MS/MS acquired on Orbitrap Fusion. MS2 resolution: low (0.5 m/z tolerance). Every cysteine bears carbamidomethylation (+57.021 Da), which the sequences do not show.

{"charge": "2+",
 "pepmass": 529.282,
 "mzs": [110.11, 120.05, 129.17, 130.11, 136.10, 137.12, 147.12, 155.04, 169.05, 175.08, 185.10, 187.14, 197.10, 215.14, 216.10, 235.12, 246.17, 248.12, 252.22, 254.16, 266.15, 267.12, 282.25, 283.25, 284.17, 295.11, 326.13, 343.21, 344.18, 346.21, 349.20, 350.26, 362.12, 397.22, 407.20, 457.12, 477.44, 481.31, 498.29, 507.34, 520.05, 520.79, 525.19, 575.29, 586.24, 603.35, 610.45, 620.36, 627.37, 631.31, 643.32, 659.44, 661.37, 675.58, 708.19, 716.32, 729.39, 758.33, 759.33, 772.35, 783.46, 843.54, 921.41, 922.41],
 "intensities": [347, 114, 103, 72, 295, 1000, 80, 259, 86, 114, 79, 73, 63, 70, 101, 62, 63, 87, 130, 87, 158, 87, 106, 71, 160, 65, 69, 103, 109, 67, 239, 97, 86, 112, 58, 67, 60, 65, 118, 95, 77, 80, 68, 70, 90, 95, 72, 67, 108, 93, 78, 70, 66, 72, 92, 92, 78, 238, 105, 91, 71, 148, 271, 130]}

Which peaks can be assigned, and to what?
136.10 [immonium Y]; 137.12 [y1-H2O]; 155.04 [y1]; 266.15 [y2-H2O]; 284.17 [y2]; 397.22 [y3]; 481.31 [y4-NH3]; 498.29 [y4]; 627.37 [y5]; 643.32 [b5-H2O]; 661.37 [b5]; 758.33 [y6]; 759.33 [y6 iso1]; 921.41 [y7]; 922.41 [y7 iso1]

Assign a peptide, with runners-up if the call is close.
K(+8)YMETIEK(+8) (firm, 99%)

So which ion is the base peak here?
For m/z 137.12, the assignment is y1-H2O: the last residue (K), charge 1+ after loss of water.

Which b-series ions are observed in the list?
b5.

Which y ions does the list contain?
y1, y2, y3, y4, y5, y6 and y7.

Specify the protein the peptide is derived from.
Protein phosphatase 1 regulatory subunit 21 (PPP1R21, Q6ZMI0), residues 164 to 171.